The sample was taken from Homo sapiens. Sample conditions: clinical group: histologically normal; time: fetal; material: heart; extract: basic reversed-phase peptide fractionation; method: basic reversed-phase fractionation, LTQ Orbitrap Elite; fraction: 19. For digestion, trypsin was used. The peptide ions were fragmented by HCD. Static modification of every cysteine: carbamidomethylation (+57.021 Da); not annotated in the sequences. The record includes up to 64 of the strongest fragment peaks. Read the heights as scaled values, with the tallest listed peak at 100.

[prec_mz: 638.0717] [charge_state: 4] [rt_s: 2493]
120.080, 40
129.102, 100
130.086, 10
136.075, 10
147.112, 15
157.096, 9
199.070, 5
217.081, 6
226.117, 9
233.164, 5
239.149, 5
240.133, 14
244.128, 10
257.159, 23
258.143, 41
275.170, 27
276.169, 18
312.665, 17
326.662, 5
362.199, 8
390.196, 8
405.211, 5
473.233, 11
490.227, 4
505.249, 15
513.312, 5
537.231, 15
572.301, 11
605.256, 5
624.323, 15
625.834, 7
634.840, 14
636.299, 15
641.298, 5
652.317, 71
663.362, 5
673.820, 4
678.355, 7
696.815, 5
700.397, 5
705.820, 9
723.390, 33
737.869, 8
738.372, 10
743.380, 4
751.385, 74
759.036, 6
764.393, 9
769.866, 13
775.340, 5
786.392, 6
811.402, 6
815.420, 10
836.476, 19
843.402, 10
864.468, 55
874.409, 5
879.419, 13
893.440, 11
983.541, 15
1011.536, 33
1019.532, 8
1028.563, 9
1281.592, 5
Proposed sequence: SRGFGFVLFKESESVDKVM[Oxidation]DQK (99%)
Modified residues: oxidation on M19 | Formula: C113H177N29O36S | Monoisotopic mass: 2548.2632 Da | Error: -2.1 ppm | Share of listed intensity explained: 88% | Source protein: Heterogeneous nuclear ribonucleoprotein D0 (HNRNPD, Q14103) | Location: 137-158 | Observed mass: 2548.258 Da | Order not fixed by the main ion series: S1-G5, E13-S14
Ion assignments: y1+ = 147.112 | y2+ = 275.170 | y3+ = 390.196 | y4+ = 537.231 | y5+ = 636.299 | y6+ = 764.393 | y7+ = 879.419 | y11+ = 1281.592 | y11++ = 641.298 | y12++ = 705.820 | y13++ = 769.866 | y14++ = 843.402 | b5+ = 505.249 | b6+ = 652.317 | b6++ = 326.662 | b7+ = 751.385 | b8+ = 864.468 | b9+ = 1011.536 | b11++ = 634.840 | b12++ = 678.355 | b14++ = 786.392 | b16++ = 893.440 | b20+++ = 759.036 | y1-H2O+ = 129.102 | y1-NH3+ = 130.086 | y2-H2O+ = 257.159 | y2-NH3+ = 258.143 | y4-CH4SO+ = 473.233 | y5-CH4SO+ = 572.301 | y6-CH4SO+ = 700.397 | y7-CH4SO+ = 815.420 | y12-CH4SO++ = 673.820 | y12-H2O++ = 696.815 | y13-CH4SO++ = 737.869 | y14-CH4SO++ = 811.402 | b11-H2O++ = 625.834 | a6+ = 624.323 | a7+ = 723.390 | a8+ = 836.476 | a9+ = 983.541 | int. ES-H2O = 199.070 | int. ES = 217.081 | int. DK = 244.128 | int. FK = 276.169 | int. FKE = 405.211 | int. DKVM[Oxidation] = 490.227 | immonium F = 120.080 | y13-CH4SO++ isotope = 738.372